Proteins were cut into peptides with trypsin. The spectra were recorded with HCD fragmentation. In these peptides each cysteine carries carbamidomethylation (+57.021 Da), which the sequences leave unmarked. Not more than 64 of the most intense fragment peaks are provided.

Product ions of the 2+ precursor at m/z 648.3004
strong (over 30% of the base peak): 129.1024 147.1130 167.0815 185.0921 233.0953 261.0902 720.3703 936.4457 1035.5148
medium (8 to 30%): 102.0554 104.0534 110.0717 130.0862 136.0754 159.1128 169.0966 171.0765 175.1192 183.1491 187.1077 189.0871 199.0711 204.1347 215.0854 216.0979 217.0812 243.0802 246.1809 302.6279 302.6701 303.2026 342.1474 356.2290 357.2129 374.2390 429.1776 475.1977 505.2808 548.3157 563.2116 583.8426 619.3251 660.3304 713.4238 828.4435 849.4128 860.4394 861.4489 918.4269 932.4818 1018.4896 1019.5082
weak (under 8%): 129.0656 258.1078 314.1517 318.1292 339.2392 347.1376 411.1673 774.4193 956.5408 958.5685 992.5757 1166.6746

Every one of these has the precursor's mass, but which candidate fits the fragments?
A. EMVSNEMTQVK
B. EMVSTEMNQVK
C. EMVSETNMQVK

Best fit: C
Ion types: b and y; matched: 7 for A, 8 for B and 10 for C.

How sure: 99%
Assigned peaks:
233.0953 → a2
936.4457 → y8
261.0902 → b2
720.3703 → y6
129.1024 → y1-H2O
1035.5148 → y9
147.1130 → y1
849.4128 → y7
243.0802 → b2-H2O
130.0862 → y1-NH3
505.2808 → y4
217.0812 → internal SE
374.2390 → y3
187.1077 → internal VS
619.3251 → y5
357.2129 → y3-NH3
199.0711 → internal SE-H2O
102.0554 → a1
246.1809 → y2
189.0871 → internal SE-CO
169.0966 → internal VS-H2O
216.0979 → internal TN
356.2290 → y3-H2O
342.1474 → b3-H2O
104.0534 → M immonium
1018.4896 → y9-NH3
159.1128 → internal VS-CO
918.4269 → y8-H2O
429.1776 → b4-H2O
475.1977 → internal TNMQ
318.1292 → internal SET
347.1376 → internal TNM